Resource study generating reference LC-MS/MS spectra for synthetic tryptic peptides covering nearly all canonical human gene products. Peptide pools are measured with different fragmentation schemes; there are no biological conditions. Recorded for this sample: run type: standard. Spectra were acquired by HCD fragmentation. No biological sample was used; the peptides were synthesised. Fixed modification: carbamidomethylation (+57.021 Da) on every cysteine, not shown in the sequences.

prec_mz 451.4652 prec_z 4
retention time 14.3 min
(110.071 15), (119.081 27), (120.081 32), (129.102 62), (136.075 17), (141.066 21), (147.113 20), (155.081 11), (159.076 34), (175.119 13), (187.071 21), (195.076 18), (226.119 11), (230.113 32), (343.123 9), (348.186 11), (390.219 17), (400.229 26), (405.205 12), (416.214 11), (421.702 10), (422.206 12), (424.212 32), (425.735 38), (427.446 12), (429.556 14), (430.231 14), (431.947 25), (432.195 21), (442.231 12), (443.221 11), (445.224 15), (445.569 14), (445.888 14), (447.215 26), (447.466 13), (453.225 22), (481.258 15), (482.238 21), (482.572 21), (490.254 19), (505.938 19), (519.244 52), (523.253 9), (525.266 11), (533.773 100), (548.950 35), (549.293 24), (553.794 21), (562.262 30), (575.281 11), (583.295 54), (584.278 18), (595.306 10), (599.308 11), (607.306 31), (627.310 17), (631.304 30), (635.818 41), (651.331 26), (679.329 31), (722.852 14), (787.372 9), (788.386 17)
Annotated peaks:
m/z 110.071: H immonium
m/z 120.081: F immonium
m/z 175.119: y1
m/z 226.119: internal GAP
m/z 230.113: b2
m/z 390.219: y8^2
m/z 400.229: y4
m/z 405.205: y12^3
m/z 416.214: internal SEAK
m/z 424.212: y13^3
m/z 425.735: y9^2
m/z 447.215: precursor-NH3^4
m/z 447.466: precursor-NH3^4 isotope
m/z 453.225: y14^3
m/z 481.258: y10-H2O^2
m/z 482.238: y15^3
m/z 482.572: y15^3 isotope
m/z 490.254: y10^2
m/z 525.266: y11-NH3^2
m/z 533.773: y11^2
m/z 607.306: y12^2
m/z 627.310: y13-NH3^2
m/z 635.818: y13^2
m/z 651.331: y7
m/z 679.329: y14^2
m/z 722.852: y15^2
m/z 787.372: y16^2
Peptide candidates:
1. TQESSGFSEAKGGHGAPR 99%
Calculated monoisotopic mass: 1801.8343 Da | Mass error: -1.5 ppm | Explained intensity: 46% | Observed mass: 1801.832 Da